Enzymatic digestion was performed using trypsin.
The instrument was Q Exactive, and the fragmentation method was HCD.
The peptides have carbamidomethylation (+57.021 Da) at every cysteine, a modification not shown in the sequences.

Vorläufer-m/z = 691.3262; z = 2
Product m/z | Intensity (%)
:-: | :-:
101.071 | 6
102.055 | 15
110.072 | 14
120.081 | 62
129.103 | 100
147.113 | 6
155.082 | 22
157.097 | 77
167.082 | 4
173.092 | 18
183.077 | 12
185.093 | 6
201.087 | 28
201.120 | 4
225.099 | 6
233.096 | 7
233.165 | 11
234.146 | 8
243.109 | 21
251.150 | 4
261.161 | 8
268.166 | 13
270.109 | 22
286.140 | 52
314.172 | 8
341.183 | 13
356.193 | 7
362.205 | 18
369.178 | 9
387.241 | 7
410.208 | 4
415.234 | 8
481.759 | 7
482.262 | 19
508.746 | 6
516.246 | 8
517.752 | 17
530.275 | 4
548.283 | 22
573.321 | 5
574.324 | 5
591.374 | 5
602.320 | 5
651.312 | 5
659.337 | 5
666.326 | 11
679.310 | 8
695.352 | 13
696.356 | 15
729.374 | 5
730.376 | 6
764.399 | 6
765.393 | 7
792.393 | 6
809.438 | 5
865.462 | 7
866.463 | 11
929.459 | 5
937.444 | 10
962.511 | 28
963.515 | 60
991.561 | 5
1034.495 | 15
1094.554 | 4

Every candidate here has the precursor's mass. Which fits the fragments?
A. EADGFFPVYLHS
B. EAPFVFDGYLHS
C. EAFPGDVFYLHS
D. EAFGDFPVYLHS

The answer is C, EAFPGDVFYLHS. Tally of matched b and y ions: 3 for A, 4 for B, 8 for C and 5 for D.

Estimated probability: 99%
Matched peaks: {"102.055": "a1", "110.072": "Imm-H", "120.081": "Imm-F", "173.092": "a2", "183.077": "b2-H2O", "201.087": "b2", "225.099": "y2-H2O", "243.109": "y2", "270.109": "internal-PGD", "356.193": "y3", "369.178": "internal-PGDV", "410.208": "internal-VFY", "508.746": "y9-H2O^2", "516.246": "internal-PGDVF", "517.752": "y9^2", "666.326": "y5", "679.310": "internal-PGDVFY", "765.393": "y6", "937.444": "y8", "1034.495": "y9"}